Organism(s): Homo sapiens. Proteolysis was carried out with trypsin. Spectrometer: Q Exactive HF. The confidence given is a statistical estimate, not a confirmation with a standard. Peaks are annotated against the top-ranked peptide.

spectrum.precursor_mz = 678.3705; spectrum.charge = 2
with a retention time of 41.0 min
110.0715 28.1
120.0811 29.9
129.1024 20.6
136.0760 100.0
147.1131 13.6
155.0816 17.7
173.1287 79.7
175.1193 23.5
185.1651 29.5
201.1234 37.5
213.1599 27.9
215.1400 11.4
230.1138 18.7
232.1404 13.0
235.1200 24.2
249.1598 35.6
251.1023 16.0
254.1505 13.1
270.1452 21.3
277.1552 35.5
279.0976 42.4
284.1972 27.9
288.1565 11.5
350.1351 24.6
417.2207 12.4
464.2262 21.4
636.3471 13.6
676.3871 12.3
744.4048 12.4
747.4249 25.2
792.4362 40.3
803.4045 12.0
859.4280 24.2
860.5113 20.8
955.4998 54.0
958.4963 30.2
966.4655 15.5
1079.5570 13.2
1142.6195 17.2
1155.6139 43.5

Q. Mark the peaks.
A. y1+ = 175.12, y5+ = 636.35, y7+ = 792.44, y8+ = 955.50, y10+ = 1155.61, b2+ = 201.12, b3+ = 288.16, b3-H2O+ = 270.15, a2+ = 173.13, immonium Y = 136.08

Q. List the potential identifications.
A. TVSIYGVIQGYR
Reliability: 0.99

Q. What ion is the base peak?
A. m/z 136.0760 is identified as immonium Y, representing the immonium ion of tyrosine.

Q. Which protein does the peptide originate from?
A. Tenascin (TNC, P24821), residues 1141 to 1152.